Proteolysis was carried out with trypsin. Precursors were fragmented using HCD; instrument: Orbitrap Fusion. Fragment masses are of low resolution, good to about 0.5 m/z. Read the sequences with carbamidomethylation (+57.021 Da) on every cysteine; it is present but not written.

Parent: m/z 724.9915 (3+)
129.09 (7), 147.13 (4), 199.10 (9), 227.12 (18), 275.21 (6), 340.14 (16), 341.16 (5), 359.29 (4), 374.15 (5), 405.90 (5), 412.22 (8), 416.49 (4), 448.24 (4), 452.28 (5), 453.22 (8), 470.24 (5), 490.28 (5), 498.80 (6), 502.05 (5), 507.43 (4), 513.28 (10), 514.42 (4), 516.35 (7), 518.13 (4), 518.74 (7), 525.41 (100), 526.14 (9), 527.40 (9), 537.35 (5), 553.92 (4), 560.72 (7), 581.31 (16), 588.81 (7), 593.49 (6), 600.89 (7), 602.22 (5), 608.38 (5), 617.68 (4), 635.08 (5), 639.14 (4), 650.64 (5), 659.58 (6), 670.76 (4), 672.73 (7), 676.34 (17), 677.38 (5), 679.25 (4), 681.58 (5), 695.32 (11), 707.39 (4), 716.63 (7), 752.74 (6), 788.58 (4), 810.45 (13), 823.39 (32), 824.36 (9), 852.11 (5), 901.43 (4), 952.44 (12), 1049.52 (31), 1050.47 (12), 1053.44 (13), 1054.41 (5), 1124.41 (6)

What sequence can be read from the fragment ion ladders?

The precursor's neutral mass is 2171.953 Da, given m/z 724.9915 and charge 3+.

Series: y; read from: C-terminus; start: water plus a proton (19.018):
y1 147.13: +128.11 = K/Q
y? 275.21: +128.08 = perhaps K/Q, or A + G (order unknown)
y? 412.22: +137.01 = H
y? 513.28: +101.06 = T
y? 676.34: +163.06 = Y
y? 823.39: +147.05 = F
y? 952.44: +129.05 = E
y? 1049.52: +97.08 = P
Intact peptide (MH+) less the final y ion: 1123.44 = a gap (residues unknown)

Beginning at a proton (1.007), read the b ions from the N-terminus:
b? 340.14: +339.13 = a gap (residues unknown)
b? 453.22: +113.08 = L/I
b? 581.31: +128.09 = K/Q
b? 695.32: +114.01 = N
b? 810.45: +115.13 = D
b? 1053.44: +242.99 = perhaps D + K/Q, or E + N, or G + W, or R + S (order unknown)
b? 1124.41: +70.97 = A

Reading, N- to C-terminus: {339.13}L(K/Q)ND{242.99}APEFYTH{128.08}(K/Q) (unresolved stretches are given as masses). Any L could be I.

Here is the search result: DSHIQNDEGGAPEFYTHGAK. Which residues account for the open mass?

Gap 339.13 -> DSH (339.118)
Gap 242.99 -> EGG (243.086)
Gap 128.08 -> GA (128.059)
The whole peptide comes to 2171.951 Da, against 2171.953 measured.

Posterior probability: 0.99
Peak assignments: y1 147.13, y3 275.21, y4 412.22, y5 513.28, y6 676.34, y7 823.39, y8 952.44, y9 1049.52, y9 2+ 525.41, y10 2+ 560.72, b3 340.14, b4 453.22, b4 2+ 227.12, b5 581.31, b6 695.32, b7 810.45, b8 2+ 470.24, b9 2+ 498.80, b10 1053.44, b10 2+ 527.40, b11 1124.41, y1-H2O 129.09, y5 iso1 514.42, y7 iso1 824.36, y9 iso1 1050.47, b10 iso1 1054.41